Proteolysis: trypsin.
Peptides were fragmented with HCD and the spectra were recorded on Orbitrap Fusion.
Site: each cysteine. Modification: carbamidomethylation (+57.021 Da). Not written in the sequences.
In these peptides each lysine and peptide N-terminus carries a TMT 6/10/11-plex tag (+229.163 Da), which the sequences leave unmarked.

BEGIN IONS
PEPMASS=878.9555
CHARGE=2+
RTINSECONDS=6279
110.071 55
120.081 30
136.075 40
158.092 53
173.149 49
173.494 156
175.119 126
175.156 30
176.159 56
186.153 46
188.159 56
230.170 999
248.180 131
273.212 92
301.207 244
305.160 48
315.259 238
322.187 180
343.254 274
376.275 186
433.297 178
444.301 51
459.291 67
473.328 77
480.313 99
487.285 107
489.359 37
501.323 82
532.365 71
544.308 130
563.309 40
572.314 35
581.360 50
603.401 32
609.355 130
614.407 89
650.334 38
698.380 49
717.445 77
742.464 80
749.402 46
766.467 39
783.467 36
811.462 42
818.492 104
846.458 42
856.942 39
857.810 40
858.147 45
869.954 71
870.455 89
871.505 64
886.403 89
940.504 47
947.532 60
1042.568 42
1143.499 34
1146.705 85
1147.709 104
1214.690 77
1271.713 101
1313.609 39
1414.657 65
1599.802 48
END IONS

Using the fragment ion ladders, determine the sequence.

With a charge of 2+, the precursor at m/z 878.9555 amounts to 1755.896 Da as a neutral molecule.

From a start of water plus a proton (19.018), the y ions read from the C-terminal end:
y1 175.119: +156.101 = R
y2 322.187: +147.068 = F
y? 886.403: +564.216 = an open gap
y? 1143.499: +257.096 = a gap consistent with C(+57.02) + P, or E + Q
y? 1313.609: +170.110 = a gap consistent with A + V, or G + L/I
y? 1414.657: +101.048 = T
Last y ion to whole peptide (MH+): 342.25 = L/I with the terminal +229.16

Start at 1.007 (a proton) and follow the b series from the N-terminus:
b1 343.254: +342.247 = L/I with the terminal +229.16
b2 444.301: +101.047 = T
b3 501.323: +57.022 = G
b4 614.407: +113.084 = L/I
b5 742.464: +128.057 = Q
b6 871.505: +129.041 = E
b8 1042.568: +171.063 = a gap consistent with G + N

b 1042.568 plus y 322.187 differs from the neutral mass plus two protons by 393.16 = an open gap

Reading, N- to C-terminus: LTGLQE[171.063][393.16]FR (unresolved stretches are given as masses). L stands for leucine or isoleucine, which have the same mass.

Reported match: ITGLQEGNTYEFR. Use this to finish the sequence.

171.063 = GN (calculated 171.064)
393.16 = TYE (calculated 393.154)
Whole peptide: calculated 1755.899 Da, measured 1755.896.

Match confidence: very high, 99%
Peak identities: 230.170 (cleaved tag); 343.254 (b1); 315.259 (a1); 322.187 (y2); 175.119 (y1); 614.407 (b4); 870.455 (precursor-H2O(2+) M+1); 886.403 (y7); 501.323 (b3); 742.464 (b5); 473.328 (a3); 869.954 (precursor-H2O(2+)); 1414.657 (y12); 871.505 (b6); 158.092 (y1-NH3); 444.301 (b2); 305.160 (y2-NH3); 1042.568 (b8); 136.075 (imm Y); 1313.609 (y11); 1143.499 (y9); 120.081 (imm F)
Apparently also in the isolation window: AWGPGLETGQVGK, 2+, precursor 879.50. Ions: 376.275 (y1); 433.297 (y2); 487.285 (b2); 532.365 (y3); 544.308 (b3); 698.380 (b5); 717.445 (y5); 811.462 (b6); 818.492 (y6); 940.504 (b7); 947.532 (y7); 1214.690 (y10); 1271.713 (y11)